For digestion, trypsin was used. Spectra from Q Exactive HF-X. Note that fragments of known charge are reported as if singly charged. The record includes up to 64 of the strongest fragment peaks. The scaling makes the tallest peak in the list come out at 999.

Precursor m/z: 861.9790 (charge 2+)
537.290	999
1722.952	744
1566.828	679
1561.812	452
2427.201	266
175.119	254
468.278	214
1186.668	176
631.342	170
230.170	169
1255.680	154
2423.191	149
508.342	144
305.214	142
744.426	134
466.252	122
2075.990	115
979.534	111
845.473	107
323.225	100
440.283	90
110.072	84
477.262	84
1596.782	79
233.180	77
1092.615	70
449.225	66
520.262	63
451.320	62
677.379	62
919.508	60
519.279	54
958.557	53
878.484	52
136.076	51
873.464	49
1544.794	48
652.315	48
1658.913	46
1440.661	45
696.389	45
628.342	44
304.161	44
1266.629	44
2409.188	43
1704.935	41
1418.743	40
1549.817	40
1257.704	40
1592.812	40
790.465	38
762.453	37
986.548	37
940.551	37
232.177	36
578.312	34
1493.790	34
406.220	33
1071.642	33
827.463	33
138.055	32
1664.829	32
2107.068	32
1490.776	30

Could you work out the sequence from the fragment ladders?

Precursor record: m/z 861.9790 | charge 2+ | neutral mass 1721.943 Da.

Reading from the C-terminal end, the y series starts at water plus a proton (19.018):
y1 175.119: +156.101 = R
y ion 466.252: +291.133 = possibly Q + Y (order not shown)
y ion 537.290: +71.038 = A
y ion 652.315: +115.025 = D
y ion 878.484: +226.169 = a gap consistent with L/I + L/I
y ion 979.534: +101.050 = T
y ion 1092.615: +113.081 = L/I
y ion 1255.680: +163.065 = Y
Mass difference, last y ion to MH+: 467.27 = Y with the terminal +304.21

b series read N-terminus first; origin at a proton (1.007):
b1 468.278: +467.271 = Y with the terminal +304.21
b2 631.342: +163.064 = Y
b3 744.426: +113.084 = L/I
b4 845.473: +101.047 = T
b5 958.557: +113.084 = L/I
b6 1071.642: +113.085 = L/I
b7 1186.668: +115.026 = D
b8 1257.704: +71.036 = A

These singly charged ions give only part of the sequence: [TMTpro]-YYLTLLDA{291.133}R. L is written for L/I.

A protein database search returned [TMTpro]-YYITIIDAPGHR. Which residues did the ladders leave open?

291.133 = PGH (calculated 291.133)
The whole peptide comes to 1721.943 Da, against 1721.943 measured.

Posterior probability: 0.99
Annotated peaks: 110.072 -> immonium H; 136.076 -> immonium Y; 175.119 -> y1; 305.214 -> intact tag; 440.283 -> a1; 449.225 -> y4-NH3; 466.252 -> y4; 468.278 -> b1; 520.262 -> y5-NH3; 537.290 -> y5; 628.342 -> y11++; 631.342 -> b2; 652.315 -> y6; 744.426 -> b3; 827.463 -> b4-H2O; 845.473 -> b4; 878.484 -> y8; 940.551 -> b5-H2O; 958.557 -> b5; 979.534 -> y9; 1071.642 -> b6; 1092.615 -> y10; 1186.668 -> b7; 1255.680 -> y11; 1257.704 -> b8; 1722.952 -> prec